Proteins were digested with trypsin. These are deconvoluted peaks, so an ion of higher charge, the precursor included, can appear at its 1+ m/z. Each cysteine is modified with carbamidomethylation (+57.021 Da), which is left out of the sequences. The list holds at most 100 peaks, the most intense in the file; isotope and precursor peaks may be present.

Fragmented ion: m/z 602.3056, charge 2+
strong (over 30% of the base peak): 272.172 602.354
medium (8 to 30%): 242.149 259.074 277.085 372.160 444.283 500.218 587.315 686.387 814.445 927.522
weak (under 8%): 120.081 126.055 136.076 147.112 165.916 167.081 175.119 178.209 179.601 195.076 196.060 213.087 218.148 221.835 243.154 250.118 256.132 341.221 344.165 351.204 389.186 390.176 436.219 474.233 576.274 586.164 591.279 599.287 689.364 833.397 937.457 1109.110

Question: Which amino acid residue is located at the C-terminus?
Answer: Arginine, written R.

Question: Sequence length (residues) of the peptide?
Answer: Residues: 10.

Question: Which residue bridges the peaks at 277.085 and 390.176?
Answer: The two peaks differ by 113.091; this matches leucine or isoleucine (L/I), residue mass 113.084.

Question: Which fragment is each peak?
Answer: 175.119: y1 | 213.087: b2-CH4SO | 242.149: int(IQ) | 243.154: int(IQ) M+1 | 259.074: b2-H2O | 272.172: y2 | 277.085: b2 | 341.221: int(IQV) | 372.160: b3-H2O | 389.186: int(M[Oxidation]IQ) | 390.176: b3 | 474.233: y4 | 500.218: b4-H2O | 587.315: y5 | 599.287: b5-H2O | 686.387: y6 | 814.445: y7 | 927.522: y8

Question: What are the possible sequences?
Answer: EM[Oxidation]IQVLSDPR
Certainty: 99%

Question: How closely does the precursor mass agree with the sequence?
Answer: Compared with the calculated m/z (602.3055), the error amounts to +0.1 ppm.

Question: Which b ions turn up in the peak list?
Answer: b2 and b3.

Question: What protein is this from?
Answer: Spectrin beta chain, non-erythrocytic 1 (LOC118278469, A0A9R0E5Y1, Spodoptera frugiperda), residues 452 to 461; number of other genes with the same peptide: 1.